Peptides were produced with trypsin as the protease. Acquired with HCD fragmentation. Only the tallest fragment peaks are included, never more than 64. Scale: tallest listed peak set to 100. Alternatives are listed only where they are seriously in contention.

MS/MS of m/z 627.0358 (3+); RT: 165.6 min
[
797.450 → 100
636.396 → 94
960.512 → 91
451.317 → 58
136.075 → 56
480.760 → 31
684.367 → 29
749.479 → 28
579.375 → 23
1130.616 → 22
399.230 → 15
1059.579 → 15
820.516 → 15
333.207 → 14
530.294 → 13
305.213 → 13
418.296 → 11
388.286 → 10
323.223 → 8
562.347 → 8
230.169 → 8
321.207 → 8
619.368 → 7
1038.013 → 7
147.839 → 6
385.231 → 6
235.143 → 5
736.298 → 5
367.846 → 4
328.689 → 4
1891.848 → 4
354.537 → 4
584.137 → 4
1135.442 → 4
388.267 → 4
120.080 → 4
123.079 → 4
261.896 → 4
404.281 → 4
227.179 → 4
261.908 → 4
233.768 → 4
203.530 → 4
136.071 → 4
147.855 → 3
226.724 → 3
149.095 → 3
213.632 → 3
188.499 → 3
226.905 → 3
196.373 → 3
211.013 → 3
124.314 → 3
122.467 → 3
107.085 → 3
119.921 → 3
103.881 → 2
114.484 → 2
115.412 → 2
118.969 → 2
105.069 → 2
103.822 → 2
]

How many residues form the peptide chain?
A total of 11 residues.

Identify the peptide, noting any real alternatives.
[TMTpro]-LYCIYVAIGQK[TMTpro], probability 99%

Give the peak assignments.
451.317: y1; 579.375: y2; 636.396: y3; 749.479: y4; 820.516: y5; 418.296: b1; 684.367: b3; 797.450: b4; 960.512: b5; 1059.579: b6; 1130.616: b7; 562.347: y2-NH3; 619.368: y3-NH3; 136.075: imm Y; 305.213: whole tag

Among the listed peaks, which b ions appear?
b1, b3, b4, b5, b6 and b7.

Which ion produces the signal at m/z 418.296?
The ion b1 accounts for m/z 418.296: the first residue (L), charge 1+.

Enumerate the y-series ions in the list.
y1, y2, y3, y4 and y5.